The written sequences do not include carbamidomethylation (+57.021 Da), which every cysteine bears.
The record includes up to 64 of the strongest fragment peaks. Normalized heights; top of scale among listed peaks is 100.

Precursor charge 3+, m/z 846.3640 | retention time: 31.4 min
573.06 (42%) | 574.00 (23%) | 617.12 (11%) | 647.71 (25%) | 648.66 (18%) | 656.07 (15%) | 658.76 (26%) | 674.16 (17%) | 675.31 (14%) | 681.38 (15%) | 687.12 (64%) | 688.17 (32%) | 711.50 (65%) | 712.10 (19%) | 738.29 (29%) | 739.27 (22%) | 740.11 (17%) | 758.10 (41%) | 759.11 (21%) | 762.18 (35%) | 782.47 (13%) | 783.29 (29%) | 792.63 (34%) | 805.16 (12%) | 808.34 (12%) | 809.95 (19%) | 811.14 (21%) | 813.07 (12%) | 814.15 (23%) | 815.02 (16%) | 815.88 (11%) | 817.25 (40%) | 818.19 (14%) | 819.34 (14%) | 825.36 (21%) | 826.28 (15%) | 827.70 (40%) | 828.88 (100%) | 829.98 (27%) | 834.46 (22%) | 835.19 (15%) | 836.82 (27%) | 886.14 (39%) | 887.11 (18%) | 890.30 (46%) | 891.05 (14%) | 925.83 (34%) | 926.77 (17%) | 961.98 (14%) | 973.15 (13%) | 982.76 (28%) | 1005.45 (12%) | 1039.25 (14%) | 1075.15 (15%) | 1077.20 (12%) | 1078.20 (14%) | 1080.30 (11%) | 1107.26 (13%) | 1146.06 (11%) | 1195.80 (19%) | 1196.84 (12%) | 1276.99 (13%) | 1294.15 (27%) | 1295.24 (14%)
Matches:
- GGEQQSSSQDAAMAESSGAANPEAEK (prob. 90%)
Modified residues: none | Molecular formula: C98H157N31O46S | Calculated mass: 2536.0620 Da | Precursor mass error: +3.2 ppm | Intensity explained: 32% | Backbone bonds with an ion: 8 of 25 | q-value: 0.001
Explained peaks:
  573.06 y(5)
  656.07 b(7)-H2O
  674.16 b(7)
  687.12 y(6)
  688.17 y(6) isotope
  758.10 y(7)
  759.11 y(7) isotope
  817.25 b(17)-H2O++
  886.14 y(9)
  887.11 y(9) isotope
  890.30 b(19)++
  925.83 b(20)++
  973.15 y(10)
  982.76 b(21)++
  1075.15 b(11)
  1195.80 b(25)++

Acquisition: Protein cleavage by trypsin. Fragmentation type: CID. Fragment masses are of low resolution, good to about 0.5 m/z.